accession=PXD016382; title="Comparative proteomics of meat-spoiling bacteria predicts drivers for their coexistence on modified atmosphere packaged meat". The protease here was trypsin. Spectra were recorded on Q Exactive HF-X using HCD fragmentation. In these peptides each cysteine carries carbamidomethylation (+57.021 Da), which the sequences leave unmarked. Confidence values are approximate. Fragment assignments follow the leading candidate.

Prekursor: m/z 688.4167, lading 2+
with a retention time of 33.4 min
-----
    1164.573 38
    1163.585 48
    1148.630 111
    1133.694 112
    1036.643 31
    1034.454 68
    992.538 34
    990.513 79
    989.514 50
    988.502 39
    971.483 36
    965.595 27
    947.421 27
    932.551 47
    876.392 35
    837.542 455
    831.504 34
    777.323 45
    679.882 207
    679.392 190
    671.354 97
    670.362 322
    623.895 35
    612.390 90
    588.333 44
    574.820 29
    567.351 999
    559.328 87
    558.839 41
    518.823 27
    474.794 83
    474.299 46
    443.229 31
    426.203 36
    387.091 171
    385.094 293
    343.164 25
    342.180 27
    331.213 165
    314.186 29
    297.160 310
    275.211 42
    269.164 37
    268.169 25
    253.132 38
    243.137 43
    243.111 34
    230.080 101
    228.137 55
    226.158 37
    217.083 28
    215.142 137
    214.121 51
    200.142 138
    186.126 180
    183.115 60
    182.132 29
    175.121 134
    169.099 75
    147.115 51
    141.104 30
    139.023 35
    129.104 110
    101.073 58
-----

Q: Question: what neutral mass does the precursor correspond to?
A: 1374.819 Da, the result of (m/z minus 1.00728) times 2.

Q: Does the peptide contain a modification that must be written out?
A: No, none to report.

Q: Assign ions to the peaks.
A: 101.073 immonium Q, 141.104 int. PA-CO, 169.099 int. PA, 175.121 y(1), 215.142 a(2), 226.158 int. PK, 243.137 b(2), 297.160 int. PAQ, 474.794 y(8)-NH3++, 518.823 y(9)++, 558.839 y(10)-NH3++, 567.351 y(10)++, 612.390 y(5), 623.895 y(11)++, 837.542 y(7), 965.595 y(8), 1036.643 y(9), 1133.694 y(10)

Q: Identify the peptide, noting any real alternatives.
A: EIPAQPKPVIQR
Estimated probability: 99%

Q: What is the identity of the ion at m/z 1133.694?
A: For m/z 1133.694, the assignment is y(10): the last 10 residues (PAQPKPVIQR), charge 1+.

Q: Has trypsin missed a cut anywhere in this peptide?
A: Count: 0.

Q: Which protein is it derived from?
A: DNA gyrase subunit B (gyrB, A0AAW8RA03, Carnobacterium divergens), residues 568 to 579 (shared; other genes: 1).